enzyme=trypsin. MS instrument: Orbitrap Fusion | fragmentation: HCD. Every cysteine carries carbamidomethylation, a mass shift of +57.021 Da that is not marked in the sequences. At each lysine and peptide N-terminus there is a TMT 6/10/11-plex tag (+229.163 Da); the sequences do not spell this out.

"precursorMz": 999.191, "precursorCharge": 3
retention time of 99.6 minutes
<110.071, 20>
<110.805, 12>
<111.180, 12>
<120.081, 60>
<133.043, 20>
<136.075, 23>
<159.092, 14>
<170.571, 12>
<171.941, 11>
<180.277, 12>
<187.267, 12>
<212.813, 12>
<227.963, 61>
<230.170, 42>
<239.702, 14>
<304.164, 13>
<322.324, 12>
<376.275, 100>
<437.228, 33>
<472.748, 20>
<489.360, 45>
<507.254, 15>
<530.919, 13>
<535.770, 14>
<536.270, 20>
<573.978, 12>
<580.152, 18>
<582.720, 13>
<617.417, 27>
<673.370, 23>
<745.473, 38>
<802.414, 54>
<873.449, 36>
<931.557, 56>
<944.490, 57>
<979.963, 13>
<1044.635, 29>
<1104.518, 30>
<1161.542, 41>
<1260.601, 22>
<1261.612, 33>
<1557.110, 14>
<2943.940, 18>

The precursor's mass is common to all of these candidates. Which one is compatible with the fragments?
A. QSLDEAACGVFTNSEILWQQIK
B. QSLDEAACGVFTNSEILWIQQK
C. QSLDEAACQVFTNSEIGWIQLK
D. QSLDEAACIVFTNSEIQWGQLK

Candidate A. b and y ions with a match: 13 for A, 11 for B, 8 for C and 8 for D.

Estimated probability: 0.99
Fragment annotation: 376.275 y1; 489.360 y2; 617.417 y3; 745.473 y4; 931.557 y5; 1044.635 y6; 673.370 b4; 802.414 b5; 873.449 b6; 944.490 b7; 1104.518 b8; 1161.542 b9; 1260.601 b10; 304.164 int. GVF; 120.081 F immonium; 133.043 C(cam) immonium; 159.092 W immonium; 230.170 intact tag; 1261.612 b10 M+1